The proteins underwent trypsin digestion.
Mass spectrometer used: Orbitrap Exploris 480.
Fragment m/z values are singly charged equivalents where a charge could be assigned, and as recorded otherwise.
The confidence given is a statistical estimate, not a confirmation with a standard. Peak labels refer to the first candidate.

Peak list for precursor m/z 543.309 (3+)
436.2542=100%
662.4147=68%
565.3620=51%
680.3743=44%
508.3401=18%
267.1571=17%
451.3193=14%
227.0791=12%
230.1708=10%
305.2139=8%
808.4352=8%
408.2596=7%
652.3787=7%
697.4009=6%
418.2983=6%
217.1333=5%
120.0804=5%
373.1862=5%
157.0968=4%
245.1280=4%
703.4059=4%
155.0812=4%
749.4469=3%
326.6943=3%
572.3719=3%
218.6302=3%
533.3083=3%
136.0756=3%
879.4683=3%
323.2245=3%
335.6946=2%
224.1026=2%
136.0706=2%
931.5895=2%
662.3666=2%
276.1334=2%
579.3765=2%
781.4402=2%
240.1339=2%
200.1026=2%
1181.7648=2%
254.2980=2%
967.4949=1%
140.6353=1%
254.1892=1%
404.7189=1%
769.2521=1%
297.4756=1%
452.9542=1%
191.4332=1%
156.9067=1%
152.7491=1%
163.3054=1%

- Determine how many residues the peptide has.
  Peptide length = 10 residues.

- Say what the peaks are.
  imm F (120.0804); internal-PG (155.0812); internal-QA (200.1026); internal-PF-CO (217.1333); internal-PF (245.1280); internal-FQ (276.1334); tag ion (305.2139); internal-PFQ (373.1862); a(1) (408.2596); b(1) (436.2542); y(1) (451.3193); y(2) (508.3401); b(2) (533.3083); y(3) (565.3620); a(3) (652.3787); b(3)-H2O (662.3666); y(4) (662.4147); b(3) (680.3743); y(5) (749.4469); b(4) (808.4352); b(5) (879.4683)

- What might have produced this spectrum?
  1. (tmtpro)-MPFQASPGGK(tmtpro)	high, 99%

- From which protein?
  Methyl-CpG-binding protein 2 (Mecp2, Q00566), residues 224 to 233.

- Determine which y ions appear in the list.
  y1, y2, y3, y4 and y5.